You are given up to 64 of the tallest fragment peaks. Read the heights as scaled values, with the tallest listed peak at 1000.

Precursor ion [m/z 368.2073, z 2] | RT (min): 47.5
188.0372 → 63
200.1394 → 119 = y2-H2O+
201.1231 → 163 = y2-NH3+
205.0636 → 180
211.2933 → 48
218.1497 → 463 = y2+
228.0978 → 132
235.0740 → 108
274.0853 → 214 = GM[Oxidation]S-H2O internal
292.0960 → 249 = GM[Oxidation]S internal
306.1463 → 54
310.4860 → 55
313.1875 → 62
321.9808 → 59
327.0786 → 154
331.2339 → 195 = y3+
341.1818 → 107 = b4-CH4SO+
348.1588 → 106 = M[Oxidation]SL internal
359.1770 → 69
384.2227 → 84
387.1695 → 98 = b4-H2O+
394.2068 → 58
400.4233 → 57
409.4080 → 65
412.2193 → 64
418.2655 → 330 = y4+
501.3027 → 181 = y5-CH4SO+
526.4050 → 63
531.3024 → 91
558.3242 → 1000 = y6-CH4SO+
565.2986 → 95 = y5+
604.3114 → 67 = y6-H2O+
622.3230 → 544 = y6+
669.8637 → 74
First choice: LGM[Oxidation]SLAK
Estimated confidence: 0.99
Mods: oxidation on M3; Molecular formula: C31H58N8O10S; Precursor error: +0.5 ppm; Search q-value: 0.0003; Source protein: Elongation factor G (fusA-1, Q8KAG9); Position in protein: 431-437

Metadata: Taxon: Chlorobaculum tepidum TLS. Sample conditions: material: whole cell lysate; time: 20 hours post incubation. Proteins were cut into peptides with trypsin. Acquired with HCD fragmentation.